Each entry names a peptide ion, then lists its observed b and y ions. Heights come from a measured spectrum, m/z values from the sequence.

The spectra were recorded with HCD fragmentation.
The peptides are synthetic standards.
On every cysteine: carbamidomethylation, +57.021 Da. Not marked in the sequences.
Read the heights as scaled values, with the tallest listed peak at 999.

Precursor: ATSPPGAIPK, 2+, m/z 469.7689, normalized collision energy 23
<peaks>
1. 147.113 [23] y1
2. 173.092 [307] b2
3. 244.166 [190] y2
4. 260.124 [21] b3
5. 291.684 [77] y6 2+
6. 340.211 [999] y7 2+
7. 357.177 [11] b4
8. 357.250 [17] y3
9. 383.727 [855] y8 2+
10. 428.287 [4] y4
11. 434.250 [39] y9 2+
12. 485.308 [42] y5
13. 582.361 [588] y6
14. 679.414 [889] y7
15. 695.372 [69] b8
16. 766.446 [773] y8
17. 792.425 [4] b9
18. 867.493 [11] y9
</peaks>

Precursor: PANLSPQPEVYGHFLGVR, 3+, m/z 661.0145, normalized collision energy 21
<peaks>
1. 169.097 [178] b2
2. 175.119 [65] y1
3. 283.140 [235] b3
4. 396.224 [331] b4
5. 483.256 [352] b5
6. 637.338 [351] y11 2+
7. 749.894 [999] y13 2+
8. 785.442 [115] y7
9. 793.410 [843] y14 2+
10. 849.952 [149] y15 2+
11. 906.973 [484] y16 2+
12. 942.492 [181] y17 2+
13. 948.505 [120] y8
14. 1273.669 [68] y11
</peaks>

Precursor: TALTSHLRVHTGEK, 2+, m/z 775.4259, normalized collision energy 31
<peaks>
1. 147.113 [322] y1
2. 173.092 [400] b2
3. 286.176 [233] b3
4. 333.177 [277] y3
5. 434.225 [542] y4
6. 571.283 [233] y5
7. 632.841 [275] y11 2+
8. 689.383 [323] y12 2+
9. 702.373 [999] b13 2+
10. 724.399 [178] b7
11. 724.902 [185] y13 2+
12. 826.453 [314] y7
13. 880.500 [289] b8
14. 1076.596 [165] y9
15. 1116.627 [446] b10
16. 1163.628 [340] y10
17. 1264.676 [279] y11
</peaks>

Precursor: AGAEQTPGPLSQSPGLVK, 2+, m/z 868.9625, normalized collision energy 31
<peaks>
1. 129.066 [48] b2
2. 147.113 [64] y1
3. 200.103 [96] b3
4. 246.181 [65] y2
5. 329.146 [178] b4
6. 359.265 [10] y3
7. 416.287 [21] y4
8. 457.204 [90] b5
9. 513.340 [261] y5
10. 541.814 [8] y11 2+
11. 558.252 [200] b6
12. 590.340 [183] y12 2+
13. 600.372 [132] y6
14. 640.864 [45] y13 2+
15. 712.326 [13] b8
16. 728.430 [38] y7
17. 815.462 [113] y8
18. 922.463 [12] b10
19. 928.546 [14] y9
20. 1025.599 [113] y10
21. 1082.620 [103] y11
22. 1137.553 [13] b12
23. 1179.673 [999] y12
24. 1224.585 [16] b13
25. 1280.721 [113] y13
26. 1408.779 [17] y14
</peaks>

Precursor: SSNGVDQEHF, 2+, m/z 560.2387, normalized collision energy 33
<peaks>
1. 166.086 [47] y1
2. 175.071 [328] b2
3. 289.114 [27] b3
4. 303.145 [569] y2
5. 338.140 [13] y5 2+
6. 346.136 [172] b4
7. 387.674 [9] y6 2+
8. 416.185 [12] y7 2+
9. 432.188 [168] y3
10. 445.204 [15] b5
11. 473.207 [36] y8 2+
12. 560.231 [98] b6
13. 560.246 [98] y4
14. 675.273 [999] y5
15. 774.342 [199] y6
16. 831.363 [510] y7
17. 945.406 [260] y8
18. 1032.438 [19] y9
</peaks>

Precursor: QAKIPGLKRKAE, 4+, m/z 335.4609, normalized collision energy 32
<peaks>
1. 148.060 [130] y1
2. 300.187 [88] y8 3+
3. 316.198 [52] y5 2+
4. 328.198 [251] b3
5. 372.740 [74] y6 2+
6. 401.251 [625] y7 2+
7. 449.777 [999] y8 2+
8. 503.294 [130] y4
9. 506.319 [43] y9 2+
10. 631.389 [294] y5
11. 744.473 [111] y6
12. 801.494 [452] y7
</peaks>

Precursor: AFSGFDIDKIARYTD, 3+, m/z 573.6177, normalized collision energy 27
<peaks>
1. 134.045 [14] y1
2. 219.113 [105] b2
3. 306.145 [14] b3
4. 369.693 [4] y6 2+
5. 398.156 [4] y3
6. 433.740 [7] y7 2+
7. 491.254 [4] y8 2+
8. 547.796 [22] y9 2+
9. 554.257 [11] y4
10. 605.309 [28] y10 2+
11. 625.294 [36] y5
12. 678.843 [38] y11 2+
13. 707.354 [154] y12 2+
14. 738.378 [32] y6
15. 742.880 [7] b13 2+
16. 750.870 [999] y13 2+
17. 824.404 [70] y14 2+
18. 866.473 [19] y7
19. 981.500 [28] y8
20. 1094.584 [7] y9
21. 1209.611 [7] y10
</peaks>

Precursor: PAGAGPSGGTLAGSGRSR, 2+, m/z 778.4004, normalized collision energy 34
<peaks>
1. 169.097 [328] b2
2. 175.119 [334] y1
3. 226.119 [999] b3
4. 262.151 [353] y2
5. 297.156 [486] b4
6. 354.177 [329] b5
7. 601.815 [633] y13 2+
8. 630.326 [839] y14 2+
9. 665.845 [376] y15 2+
10. 690.364 [261] y7
11. 694.355 [965] y16 2+
12. 729.874 [695] y17 2+
13. 803.448 [116] y8
14. 1018.539 [257] y11
15. 1202.624 [298] y13
16. 1259.645 [245] y14
17. 1381.682 [162] b17
</peaks>

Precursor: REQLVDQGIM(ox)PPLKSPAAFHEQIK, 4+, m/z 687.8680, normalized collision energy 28
<peaks>
1. 147.113 [75] y1
2. 207.608 [11] b3 2+
3. 260.197 [22] y2
4. 264.150 [18] b4 2+
5. 286.151 [11] b2
6. 313.685 [40] b5 2+
7. 327.682 [69] y5 2+
8. 388.255 [33] y3
9. 401.216 [50] y6 2+
10. 414.210 [150] b3
11. 435.227 [20] b7 2+
12. 436.735 [32] y7 2+
13. 463.738 [226] b8 2+
14. 489.277 [26] y13 3+
15. 517.298 [75] y4
16. 520.280 [55] b9 2+
17. 520.780 [74] y9 2+
18. 521.628 [247] y14 3+
19. 527.294 [304] b4
20. 541.296 [20] b14 3+
21. 564.296 [32] y10 2+
22. 570.640 [157] y15 3+
23. 593.798 [43] b10 2+
24. 608.334 [18] y16 3+
25. 626.362 [244] b5
26. 628.343 [39] y11 2+
27. 654.357 [97] y5
28. 670.028 [24] y18 3+
29. 684.885 [11] y12 2+
30. 733.412 [177] y13 2+
31. 741.389 [225] b6
32. 741.393 [225] y20 3+
33. 781.938 [999] y14 2+
34. 801.425 [67] y6
35. 830.425 [38] b22 3+
36. 854.956 [16] b15 2+
37. 855.456 [309] y15 2+
38. 868.120 [18] b23 3+
39. 869.448 [91] b7
40. 872.462 [36] y7
41. 911.998 [19] y16 2+
42. 926.469 [422] b8
43. 939.001 [20] b17 2+
44. 940.509 [82] y17 2+
45. 943.500 [23] y8
46. 1004.538 [36] y18 2+
47. 1039.553 [163] b9
48. 1040.552 [149] y9
49. 1062.051 [61] y19 2+
50. 1127.584 [58] y10
51. 1186.589 [79] b10
52. 1255.679 [18] y11
53. 1368.763 [11] y12
</peaks>

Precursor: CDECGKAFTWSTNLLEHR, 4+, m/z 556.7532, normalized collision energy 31
<peaks>
1. 156.593 [38] y2 2+
2. 175.119 [225] y1
3. 276.065 [206] b2
4. 277.656 [108] y4 2+
5. 312.178 [438] y2
6. 334.198 [43] y5 2+
7. 391.219 [51] y6 2+
8. 405.107 [173] b3
9. 441.220 [826] y3
10. 441.743 [61] y7 2+
11. 485.259 [118] y8 2+
12. 554.305 [999] y4
13. 578.299 [113] y9 2+
14. 607.302 [72] y15 3+
15. 622.160 [44] b5
16. 628.823 [150] y10 2+
17. 667.389 [315] y5
18. 702.357 [38] y11 2+
19. 781.432 [360] y6
20. 835.851 [44] b14 2+
21. 882.479 [195] y7
22. 968.360 [68] b8
23. 969.511 [177] y8
24. 1069.408 [166] b9
</peaks>